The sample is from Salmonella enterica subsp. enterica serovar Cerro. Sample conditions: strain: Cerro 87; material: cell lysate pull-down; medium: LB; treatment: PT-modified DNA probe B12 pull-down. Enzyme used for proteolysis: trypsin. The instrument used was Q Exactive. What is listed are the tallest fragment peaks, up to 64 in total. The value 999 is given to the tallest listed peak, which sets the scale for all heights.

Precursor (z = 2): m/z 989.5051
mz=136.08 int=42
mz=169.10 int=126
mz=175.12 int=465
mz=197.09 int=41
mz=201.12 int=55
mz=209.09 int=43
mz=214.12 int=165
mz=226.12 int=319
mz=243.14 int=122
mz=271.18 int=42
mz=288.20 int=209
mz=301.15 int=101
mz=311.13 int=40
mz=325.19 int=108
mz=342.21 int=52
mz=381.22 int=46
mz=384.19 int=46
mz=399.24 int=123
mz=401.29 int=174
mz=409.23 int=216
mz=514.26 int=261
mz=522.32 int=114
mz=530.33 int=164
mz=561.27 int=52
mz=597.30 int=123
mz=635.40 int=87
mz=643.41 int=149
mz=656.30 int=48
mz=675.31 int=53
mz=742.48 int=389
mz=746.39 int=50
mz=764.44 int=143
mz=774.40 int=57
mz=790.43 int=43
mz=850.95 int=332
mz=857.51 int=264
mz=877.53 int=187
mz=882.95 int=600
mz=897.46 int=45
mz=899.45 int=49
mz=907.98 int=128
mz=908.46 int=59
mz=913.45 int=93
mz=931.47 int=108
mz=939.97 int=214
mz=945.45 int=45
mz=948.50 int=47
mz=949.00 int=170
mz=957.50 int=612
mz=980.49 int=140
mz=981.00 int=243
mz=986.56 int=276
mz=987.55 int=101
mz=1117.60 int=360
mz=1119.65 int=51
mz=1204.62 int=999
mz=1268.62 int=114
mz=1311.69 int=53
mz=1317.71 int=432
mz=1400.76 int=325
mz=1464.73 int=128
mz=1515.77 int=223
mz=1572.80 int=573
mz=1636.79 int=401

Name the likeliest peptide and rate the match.
* VNKGDM[Oxidation]LSMEDVLEILR (99%)

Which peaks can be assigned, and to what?
1204.62 is y10, 957.50 is prec-CH4SO(2+), 882.95 is y15(2+), 1572.80 is y14-CH4SO, 175.12 is y1, 1317.71 is y11, 1636.79 is y14, 742.48 is y6, 1117.60 is y9, 850.95 is y15-CH4SO(2+), 1400.76 is y12-CH4SO, 986.56 is y8, 857.51 is y7, 514.26 is b5, 981.00 is prec-NH3(2+), 1515.77 is y13-CH4SO, 939.97 is y16(2+), 288.20 is y2, 401.29 is y3, 214.12 is b2, 530.33 is y4, 643.41 is y5, 980.49 is prec-H2O(2+), 597.30 is b6-CH4SO, 399.24 is b4, 243.14 is int(NK), 325.19 is b3-NH3, 301.15 is int(KGD), 201.12 is int(LS), 342.21 is b3, 381.22 is b4-H2O, 271.18 is y2-NH3, 197.09 is b2-NH3

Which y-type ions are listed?
y1, y2, y3, y4, y5, y6, y7, y8, y9, y10, y11, y14, y15 and y16.